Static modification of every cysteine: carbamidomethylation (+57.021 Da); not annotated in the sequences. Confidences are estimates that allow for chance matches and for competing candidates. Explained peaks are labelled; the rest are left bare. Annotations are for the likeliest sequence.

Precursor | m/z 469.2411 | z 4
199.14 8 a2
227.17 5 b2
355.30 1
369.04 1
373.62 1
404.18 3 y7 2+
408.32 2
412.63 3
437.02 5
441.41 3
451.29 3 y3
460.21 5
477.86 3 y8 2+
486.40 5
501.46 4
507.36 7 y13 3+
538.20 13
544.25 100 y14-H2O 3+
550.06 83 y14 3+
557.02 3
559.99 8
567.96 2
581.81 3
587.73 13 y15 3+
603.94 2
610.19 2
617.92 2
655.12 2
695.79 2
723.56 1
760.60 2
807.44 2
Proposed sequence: LIQELAHDFPTGTHER[+10.0083]
How sure: 0.99
Not ruled out: -
Chemical formula: C76[13C]6H126N20[15N]4O26; Theoretical neutral mass: 1872.9358 Da; Precursor error: -0.3 ppm; Bonds covered: 6 of 15; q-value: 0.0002; Order not fixed by the main ion series: E4-D8, P10-T13, H14-R16

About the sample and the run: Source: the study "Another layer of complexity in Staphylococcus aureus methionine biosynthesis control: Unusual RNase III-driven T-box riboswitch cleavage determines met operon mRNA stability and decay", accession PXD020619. Sample from Staphylococcus aureus subsp. aureus str. Newman. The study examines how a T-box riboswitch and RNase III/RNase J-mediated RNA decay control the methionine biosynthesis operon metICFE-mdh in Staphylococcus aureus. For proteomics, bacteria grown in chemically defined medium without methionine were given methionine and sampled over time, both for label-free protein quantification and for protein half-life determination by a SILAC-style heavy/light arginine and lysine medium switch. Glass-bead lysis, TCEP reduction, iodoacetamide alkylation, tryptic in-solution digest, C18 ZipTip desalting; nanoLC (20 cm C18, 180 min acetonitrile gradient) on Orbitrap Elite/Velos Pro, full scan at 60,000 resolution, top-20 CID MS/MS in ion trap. Recorded for this sample: strain: Newman; material: cells; medium: chemically defined medium without methionine; treatment: methionine addition after methionine deprivation; dose: 10 mM methionine. Protein digestion was performed with trypsin. Fragment masses are of low resolution, good to about 0.5 m/z.